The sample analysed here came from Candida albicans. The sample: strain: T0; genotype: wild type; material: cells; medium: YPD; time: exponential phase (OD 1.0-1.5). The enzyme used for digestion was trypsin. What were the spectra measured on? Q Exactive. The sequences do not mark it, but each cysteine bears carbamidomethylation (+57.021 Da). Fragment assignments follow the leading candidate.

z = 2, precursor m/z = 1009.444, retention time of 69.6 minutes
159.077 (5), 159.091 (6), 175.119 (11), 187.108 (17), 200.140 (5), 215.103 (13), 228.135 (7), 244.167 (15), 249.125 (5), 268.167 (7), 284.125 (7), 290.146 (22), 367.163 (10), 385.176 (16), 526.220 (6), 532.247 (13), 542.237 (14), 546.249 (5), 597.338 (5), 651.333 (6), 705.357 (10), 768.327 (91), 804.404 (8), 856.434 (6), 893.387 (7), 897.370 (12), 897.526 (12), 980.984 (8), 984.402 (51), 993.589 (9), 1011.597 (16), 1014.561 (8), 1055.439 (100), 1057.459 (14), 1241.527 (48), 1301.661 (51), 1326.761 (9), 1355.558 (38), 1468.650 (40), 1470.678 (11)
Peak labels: y(1) 175.119, y(2) 290.146, y(4) 542.237, y(6) 768.327, y(7) 897.370, y(8) 984.402, y(9) 1055.439, y(10) 1241.527, y(11) 1355.558, y(12) 1468.650, b(2) 215.103, y(15)-H2O^2+ 893.387, b(3)-H2O 284.125, b(4)-H2O 385.176, a(2) 187.108, int. AS 159.077, int. LN-CO 200.140, int. LN 228.135, int. TF 249.125, immonium W 159.091
Call: DVSTFLNWASEPEHDDR (confidence 99%)
PTMs: none
Chemical formula: C87H124N24O32
Share of listed intensity explained: 69%
Bonds covered: 11 of 16
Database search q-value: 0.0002
From protein: Cytochrome b-c1 complex catalytic subunit, mitochondrial (CYT1, A0A1D8PHA3)
Residues: 231-247
Measured neutral mass: 2016.873 Da
Order taken from the database: D1-V2, S3-F5, P12-E13, H14-D15